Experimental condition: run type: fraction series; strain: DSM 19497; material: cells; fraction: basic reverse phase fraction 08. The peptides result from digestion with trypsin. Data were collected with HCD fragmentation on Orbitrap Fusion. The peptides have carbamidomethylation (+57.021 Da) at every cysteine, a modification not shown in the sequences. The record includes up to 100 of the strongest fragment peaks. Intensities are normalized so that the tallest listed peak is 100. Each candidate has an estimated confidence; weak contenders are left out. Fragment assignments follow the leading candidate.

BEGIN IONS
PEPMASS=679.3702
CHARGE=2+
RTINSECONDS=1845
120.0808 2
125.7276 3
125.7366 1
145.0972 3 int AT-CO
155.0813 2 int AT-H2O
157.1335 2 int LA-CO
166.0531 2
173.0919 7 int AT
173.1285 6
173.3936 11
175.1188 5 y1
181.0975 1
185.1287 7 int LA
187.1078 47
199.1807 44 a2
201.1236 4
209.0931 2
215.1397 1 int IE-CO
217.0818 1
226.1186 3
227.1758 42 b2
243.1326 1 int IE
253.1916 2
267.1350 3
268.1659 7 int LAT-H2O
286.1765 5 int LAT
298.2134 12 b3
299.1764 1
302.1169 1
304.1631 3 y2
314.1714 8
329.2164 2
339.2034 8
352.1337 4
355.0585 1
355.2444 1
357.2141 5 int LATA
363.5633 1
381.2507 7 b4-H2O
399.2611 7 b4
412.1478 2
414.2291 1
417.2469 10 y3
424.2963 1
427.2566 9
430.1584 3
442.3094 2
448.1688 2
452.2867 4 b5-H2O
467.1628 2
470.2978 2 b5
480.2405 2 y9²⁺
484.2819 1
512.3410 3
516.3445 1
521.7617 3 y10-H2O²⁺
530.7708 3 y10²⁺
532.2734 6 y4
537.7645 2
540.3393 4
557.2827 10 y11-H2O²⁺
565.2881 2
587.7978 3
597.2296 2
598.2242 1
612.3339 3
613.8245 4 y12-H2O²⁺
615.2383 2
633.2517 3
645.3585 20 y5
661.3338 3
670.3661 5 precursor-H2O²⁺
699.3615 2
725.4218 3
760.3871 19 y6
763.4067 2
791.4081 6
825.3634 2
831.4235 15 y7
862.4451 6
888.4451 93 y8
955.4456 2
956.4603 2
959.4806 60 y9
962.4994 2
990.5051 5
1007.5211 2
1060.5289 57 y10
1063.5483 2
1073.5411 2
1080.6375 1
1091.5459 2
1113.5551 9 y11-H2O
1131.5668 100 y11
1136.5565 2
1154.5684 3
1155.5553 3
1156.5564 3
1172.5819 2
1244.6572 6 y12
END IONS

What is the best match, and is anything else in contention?
1) ILATAGADLDIER	0.99

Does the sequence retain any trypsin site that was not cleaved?
It has none.

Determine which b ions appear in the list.
b2, b3, b4 and b5.